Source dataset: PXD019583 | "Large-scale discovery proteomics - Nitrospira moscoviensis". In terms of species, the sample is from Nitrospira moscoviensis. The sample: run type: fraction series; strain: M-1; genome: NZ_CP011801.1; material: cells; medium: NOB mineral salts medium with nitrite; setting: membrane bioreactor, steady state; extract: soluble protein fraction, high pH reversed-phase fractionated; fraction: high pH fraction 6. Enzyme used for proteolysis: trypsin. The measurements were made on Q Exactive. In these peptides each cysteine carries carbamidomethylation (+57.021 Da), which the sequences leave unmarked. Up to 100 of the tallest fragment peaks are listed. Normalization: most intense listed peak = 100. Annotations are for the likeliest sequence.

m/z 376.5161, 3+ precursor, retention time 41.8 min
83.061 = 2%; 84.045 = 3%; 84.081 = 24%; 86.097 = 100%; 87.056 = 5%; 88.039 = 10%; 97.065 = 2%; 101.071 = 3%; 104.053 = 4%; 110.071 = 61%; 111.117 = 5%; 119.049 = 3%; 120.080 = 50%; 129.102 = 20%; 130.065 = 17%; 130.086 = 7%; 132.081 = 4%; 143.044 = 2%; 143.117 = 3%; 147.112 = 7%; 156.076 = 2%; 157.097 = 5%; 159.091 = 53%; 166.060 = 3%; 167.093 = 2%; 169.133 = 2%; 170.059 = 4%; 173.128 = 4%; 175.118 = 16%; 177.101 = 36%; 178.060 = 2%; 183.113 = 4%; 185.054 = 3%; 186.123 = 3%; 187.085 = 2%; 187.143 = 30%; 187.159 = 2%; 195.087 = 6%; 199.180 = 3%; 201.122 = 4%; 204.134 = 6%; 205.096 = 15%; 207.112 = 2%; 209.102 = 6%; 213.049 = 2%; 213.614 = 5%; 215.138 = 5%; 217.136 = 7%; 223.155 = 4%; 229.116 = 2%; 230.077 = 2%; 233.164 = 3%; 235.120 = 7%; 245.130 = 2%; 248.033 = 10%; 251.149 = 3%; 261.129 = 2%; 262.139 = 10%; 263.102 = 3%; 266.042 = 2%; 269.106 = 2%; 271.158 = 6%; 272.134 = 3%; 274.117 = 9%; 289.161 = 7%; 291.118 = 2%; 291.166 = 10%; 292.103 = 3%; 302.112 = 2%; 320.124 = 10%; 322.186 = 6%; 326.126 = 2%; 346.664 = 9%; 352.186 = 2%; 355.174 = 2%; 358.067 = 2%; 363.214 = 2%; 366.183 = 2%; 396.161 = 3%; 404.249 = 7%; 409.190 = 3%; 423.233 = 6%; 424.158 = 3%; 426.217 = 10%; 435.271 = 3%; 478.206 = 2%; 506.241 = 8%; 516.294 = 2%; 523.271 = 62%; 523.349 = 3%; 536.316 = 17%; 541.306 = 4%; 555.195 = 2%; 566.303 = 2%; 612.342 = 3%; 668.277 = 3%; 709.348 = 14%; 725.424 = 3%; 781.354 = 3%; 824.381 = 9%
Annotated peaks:
87.056  immonium N
88.039  immonium D
110.071  immonium H
120.080  immonium F
129.102  a2
157.097  b2
159.091  immonium W
175.118  y1
205.096  y3-NH3++
213.614  y3++
262.139  y4++
272.134  y2-NH3
289.161  y2
320.124  internal GFD
346.664  y5-NH3++
355.174  y5++
409.190  y3-NH3
426.217  y3
506.241  y4-NH3
523.271  y4
709.348  y5
824.381  y6
Sequence: VGFDWPHNR (0.99)
Modifications: none; Molecular formula: C52H70N16O13; Backbone bonds with an ion: 7 of 8; Precursor neutral mass: 1126.526 Da; Order taken from the database: V1-G2
Looks chimeric with: LDNGHMILAHISGK, 4+, precursor 377.20. Ions: y1 147.112, y2 204.134, b2 229.116, y3 291.166, y4 404.249, y5 541.306, y6 612.342, b6 668.277, y7 725.424